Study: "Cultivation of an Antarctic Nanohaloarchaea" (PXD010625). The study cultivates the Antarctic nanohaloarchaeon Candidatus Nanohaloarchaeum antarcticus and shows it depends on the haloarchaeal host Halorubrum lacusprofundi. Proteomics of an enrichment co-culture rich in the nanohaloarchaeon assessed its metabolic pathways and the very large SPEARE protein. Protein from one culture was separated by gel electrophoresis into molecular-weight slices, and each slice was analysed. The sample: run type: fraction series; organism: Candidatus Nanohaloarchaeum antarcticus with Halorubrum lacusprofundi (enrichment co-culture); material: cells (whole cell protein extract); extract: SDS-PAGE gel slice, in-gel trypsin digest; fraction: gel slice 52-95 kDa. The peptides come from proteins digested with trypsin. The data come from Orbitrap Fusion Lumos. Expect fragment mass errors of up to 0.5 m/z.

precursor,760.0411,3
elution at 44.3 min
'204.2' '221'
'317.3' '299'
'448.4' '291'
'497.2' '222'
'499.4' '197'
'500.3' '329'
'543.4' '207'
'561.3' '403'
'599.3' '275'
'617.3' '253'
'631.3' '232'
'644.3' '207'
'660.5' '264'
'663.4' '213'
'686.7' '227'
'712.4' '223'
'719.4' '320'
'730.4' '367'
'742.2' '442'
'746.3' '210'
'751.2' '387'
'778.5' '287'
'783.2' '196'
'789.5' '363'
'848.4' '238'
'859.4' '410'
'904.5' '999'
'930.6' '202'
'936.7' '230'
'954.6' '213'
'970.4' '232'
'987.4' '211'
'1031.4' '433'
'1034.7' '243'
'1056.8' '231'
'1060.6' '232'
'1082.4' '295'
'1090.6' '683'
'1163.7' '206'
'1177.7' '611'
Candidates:
- LSMADLVEGGQSWDEVLMLGK [99%]
Modified residues: none
Formula: C99H160N24O33S2
Monoisotopic mass: 2277.1021 Da
Error: -0.3 ppm
Matched intensity: 48%
Bonds covered: 11 of 20
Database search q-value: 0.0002
Precursor neutral mass: 2277.101 Da
Order not fixed by the main ion series: L1-L6, E8-Q11, G20-K21
Fragment matches: 904.5 y8, 1090.6 y9, 1177.7 y10, 859.4 b8 or b16^2, 561.3 y5, 730.4 b7, 789.5 y7, 500.3 b5-H2O, 317.3 y3, 448.4 y4, 660.5 y6, 631.3 b6, 712.4 b7-H2O, 204.2 y2, 543.4 y5-H2O